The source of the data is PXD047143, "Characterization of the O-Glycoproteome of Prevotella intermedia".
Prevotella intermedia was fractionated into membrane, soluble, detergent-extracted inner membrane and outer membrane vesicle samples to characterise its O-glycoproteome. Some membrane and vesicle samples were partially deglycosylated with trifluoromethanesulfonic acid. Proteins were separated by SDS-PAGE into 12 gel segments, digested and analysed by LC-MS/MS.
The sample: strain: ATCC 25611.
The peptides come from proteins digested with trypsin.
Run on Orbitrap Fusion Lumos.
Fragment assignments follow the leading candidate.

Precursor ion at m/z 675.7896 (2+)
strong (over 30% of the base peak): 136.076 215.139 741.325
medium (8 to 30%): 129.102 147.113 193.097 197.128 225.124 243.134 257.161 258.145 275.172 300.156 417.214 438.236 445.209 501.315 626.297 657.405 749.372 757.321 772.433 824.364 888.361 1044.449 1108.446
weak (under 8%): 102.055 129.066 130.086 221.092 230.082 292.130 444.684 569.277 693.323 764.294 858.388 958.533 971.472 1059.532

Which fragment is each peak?
y1 at 147.11; y2 at 275.17; y3 at 438.24; y4 at 569.28; y5 at 626.30; y6 at 741.33; y7 at 888.36; y7²⁺ at 444.68; y9 at 1108.45; b2 at 243.13; b3 at 300.16; y1-H2O at 129.10; y1-NH3 at 130.09; y2-H2O at 257.16; y2-NH3 at 258.15; y7-CH4SO at 824.36; y9-CH4SO at 1044.45; b2-H2O at 225.12; b4-H2O at 445.21; b7-H2O at 764.29; a1 at 102.06; a2 at 215.14; int(GY-CO) at 193.10; int(GY) at 221.09; int(YQ) at 292.13; immonium Y at 136.08

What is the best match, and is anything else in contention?
- EIGYM(+15.99)N(+0.98)GMYQK	99%